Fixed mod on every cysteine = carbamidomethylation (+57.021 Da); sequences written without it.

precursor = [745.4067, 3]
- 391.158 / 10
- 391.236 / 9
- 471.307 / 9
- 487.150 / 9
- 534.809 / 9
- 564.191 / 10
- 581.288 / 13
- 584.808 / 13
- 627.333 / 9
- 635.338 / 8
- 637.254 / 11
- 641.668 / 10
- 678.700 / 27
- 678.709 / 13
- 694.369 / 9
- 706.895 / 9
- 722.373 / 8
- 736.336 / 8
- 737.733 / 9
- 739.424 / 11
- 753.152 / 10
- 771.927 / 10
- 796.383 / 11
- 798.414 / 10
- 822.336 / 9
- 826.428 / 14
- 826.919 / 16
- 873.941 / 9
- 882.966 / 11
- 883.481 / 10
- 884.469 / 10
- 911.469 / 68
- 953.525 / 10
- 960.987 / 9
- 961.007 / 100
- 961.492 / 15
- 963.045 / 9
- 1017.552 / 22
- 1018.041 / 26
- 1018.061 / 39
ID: SLIVGLGGRDVTKDEIEYAAK (highly likely, 90%)
Modified residues: none
Monoisotopic mass: 2233.1954 Da
Mass error: +1.3 ppm
Explained intensity: 51%
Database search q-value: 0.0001
Protein: Pyruvate synthase subunit PorA (NEF87_002874, A0ABY6HVV1)
Organism: Candidatus Lokiarchaeum
Neutral mass: 2233.198 Da
Fragment assignments:
- 391.158 / 10 (?)
- 391.236 / 9 (?)
- 471.307 / 9 (?)
- 487.150 / 9 (?)
- 534.809 / 9 (?)
- 564.191 / 10 (?)
- 581.288 / 13 (y5)
- 584.808 / 13 (?)
- 627.333 / 9 (?)
- 635.338 / 8 (?)
- 637.254 / 11 (?)
- 641.668 / 10 (?)
- 678.700 / 27 (y19+++)
- 678.709 / 13 (?)
- 694.369 / 9 (y6)
- 706.895 / 9 (?)
- 722.373 / 8 (?)
- 736.336 / 8 (?)
- 737.733 / 9 (?)
- 739.424 / 11 (?)
- 753.152 / 10 (?)
- 771.927 / 10 (?)
- 796.383 / 11 (?)
- 798.414 / 10 (?)
- 822.336 / 9 (?)
- 826.428 / 14 (y15++)
- 826.919 / 16 (?)
- 873.941 / 9 (y16-H2O++)
- 882.966 / 11 (y16++)
- 883.481 / 10 (b17-NH3++)
- 884.469 / 10 (?)
- 911.469 / 68 (y17++)
- 953.525 / 10 (?)
- 960.987 / 9 (?)
- 961.007 / 100 (y18++)
- 961.492 / 15 (?)
- 963.045 / 9 (?)
- 1017.552 / 22 (y19++)
- 1018.041 / 26 (?)
- 1018.061 / 39 (y19++ isotope)

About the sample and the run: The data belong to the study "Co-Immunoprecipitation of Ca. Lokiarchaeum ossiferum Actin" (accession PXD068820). Sample origin: Candidatus Lokiarchaeum ossiferum. Sample details: material: formaldehyde-crosslinked cell lysate; treatment: anti-Lokiactin antibody pull-down; extract: immunoprecipitation, on-bead digest. The peptides come from proteins digested with trypsin. Instrument used: timsTOF HT.